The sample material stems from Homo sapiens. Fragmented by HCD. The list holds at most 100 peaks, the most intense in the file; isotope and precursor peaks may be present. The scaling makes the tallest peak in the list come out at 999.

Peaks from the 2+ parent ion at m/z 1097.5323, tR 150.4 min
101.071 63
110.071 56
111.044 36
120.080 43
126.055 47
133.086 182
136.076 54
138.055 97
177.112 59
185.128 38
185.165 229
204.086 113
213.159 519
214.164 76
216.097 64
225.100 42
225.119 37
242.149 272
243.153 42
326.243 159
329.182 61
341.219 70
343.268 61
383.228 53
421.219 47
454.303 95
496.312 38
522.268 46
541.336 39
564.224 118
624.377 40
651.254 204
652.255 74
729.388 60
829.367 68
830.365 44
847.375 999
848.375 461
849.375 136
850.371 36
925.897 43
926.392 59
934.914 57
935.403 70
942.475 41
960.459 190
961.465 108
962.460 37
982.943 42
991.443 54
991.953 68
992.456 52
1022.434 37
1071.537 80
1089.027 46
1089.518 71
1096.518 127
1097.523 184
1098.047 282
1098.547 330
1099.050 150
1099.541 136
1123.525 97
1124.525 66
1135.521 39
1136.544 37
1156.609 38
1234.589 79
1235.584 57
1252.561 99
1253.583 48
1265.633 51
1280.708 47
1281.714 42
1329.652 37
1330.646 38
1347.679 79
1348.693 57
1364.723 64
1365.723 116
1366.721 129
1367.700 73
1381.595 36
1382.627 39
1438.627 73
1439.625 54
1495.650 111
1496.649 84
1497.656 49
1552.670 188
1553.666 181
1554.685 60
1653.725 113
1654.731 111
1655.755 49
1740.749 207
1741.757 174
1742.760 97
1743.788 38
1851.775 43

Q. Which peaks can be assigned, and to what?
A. [(564.224, "y4"), (651.254, "y5"), (847.375, "y7"), (960.459, "y8"), (1123.525, "y9"), (1252.561, "y10"), (1381.595, "y11"), (1438.627, "y12"), (1495.650, "y13"), (1552.670, "y14"), (1653.725, "y15"), (1740.749, "y16"), (934.914, "y17^2"), (991.443, "y18^2"), (213.159, "b2"), (326.243, "b3"), (454.303, "b4"), (541.336, "b5"), (942.475, "b10"), (1071.537, "b11"), (1234.589, "b12"), (1347.679, "b13"), (829.367, "y7-18"), (1851.775, "y17-17"), (925.897, "y17-18^2"), (926.392, "y17-17^2"), (982.943, "y18-17^2"), (624.377, "b6-18"), (1329.652, "b13-18"), (1330.646, "b13-17"), (185.165, "a2"), (1089.027, "precursor-17^2"), (1097.523, "precursor^2"), (216.097, "internal QS"), (242.149, "internal IQ"), (329.182, "internal IQS"), (341.219, "internal VIQ"), (421.219, "internal PVSH"), (522.268, "internal PVSHT"), (101.071, "Q immonium"), (110.071, "H immonium"), (120.080, "F immonium"), (136.076, "Y immonium"), (214.164, "b2 M+1"), (243.153, "internal IQ M+1"), (652.255, "y5 M+1"), (830.365, "y7-18 M+1"), (848.375, "y7 M+1"), (849.375, "y7 M+2"), (850.371, "y7 M+3"), (961.465, "y8 M+1"), (991.953, "y18^2 M+1"), (992.456, "y18^2 M+2"), (1124.525, "y9 M+1"), (1235.584, "b12 M+1"), (1348.693, "b13 M+1"), (1439.625, "y12 M+1"), (1496.649, "y13 M+1"), (1497.656, "y13 M+2"), (1553.666, "y14 M+1"), (1654.731, "y15 M+1"), (1741.757, "y16 M+1"), (1742.760, "y16 M+2")]

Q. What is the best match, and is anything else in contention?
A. LVIQSTGGGEEYLPVSHTC[+57.0215]F
Confidence: very high

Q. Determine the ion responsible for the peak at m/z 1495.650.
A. For m/z 1495.650, the assignment is y13: the last 13 residues (GGEEYLPVSHTCF), charge 1+.

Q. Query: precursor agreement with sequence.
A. With a calculated m/z of 1097.5279, the error comes to +4.0 ppm.

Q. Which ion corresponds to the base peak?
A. The identity of the m/z 847.375 peak is y7: the last 7 residues (PVSHTCF), charge 1+.

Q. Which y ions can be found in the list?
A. y4, y5, y7, y8, y9, y10, y11, y12, y13, y14, y15, y16, y17 and y18.